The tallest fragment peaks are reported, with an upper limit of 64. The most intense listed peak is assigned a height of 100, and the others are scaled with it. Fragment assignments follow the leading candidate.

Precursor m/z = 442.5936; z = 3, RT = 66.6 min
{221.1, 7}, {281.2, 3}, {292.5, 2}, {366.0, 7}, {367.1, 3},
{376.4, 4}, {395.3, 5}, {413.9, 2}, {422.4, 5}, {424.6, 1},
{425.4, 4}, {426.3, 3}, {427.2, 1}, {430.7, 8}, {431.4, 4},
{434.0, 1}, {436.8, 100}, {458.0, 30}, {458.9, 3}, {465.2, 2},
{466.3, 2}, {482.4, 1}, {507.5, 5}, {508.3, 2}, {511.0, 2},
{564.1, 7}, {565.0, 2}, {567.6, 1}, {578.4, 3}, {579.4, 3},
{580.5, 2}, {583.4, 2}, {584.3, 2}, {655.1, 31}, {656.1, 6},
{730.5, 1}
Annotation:
583.4  y4
366.0  y5++
422.4  y6++
458.0  y7++
507.5  y8++
564.1  y9++
578.4  b6-H2O
436.8  precursor-H2O+++
Peptide call: QALVAIFTH(+57.02)LR
Estimated confidence: medium, 70%
Observed mass: 1324.759 Da

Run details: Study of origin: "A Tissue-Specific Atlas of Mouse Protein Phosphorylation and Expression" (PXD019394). Sample origin: Mus musculus. Conditions of this sample: run type: fraction series; material: brain; extract: whole proteome, in-gel tryptic digest; fraction: 1. The peptides result from digestion with trypsin. Peptides were fragmented with CID and the spectra were recorded on LTQ Orbitrap. Expect fragment mass errors of up to 0.5 m/z.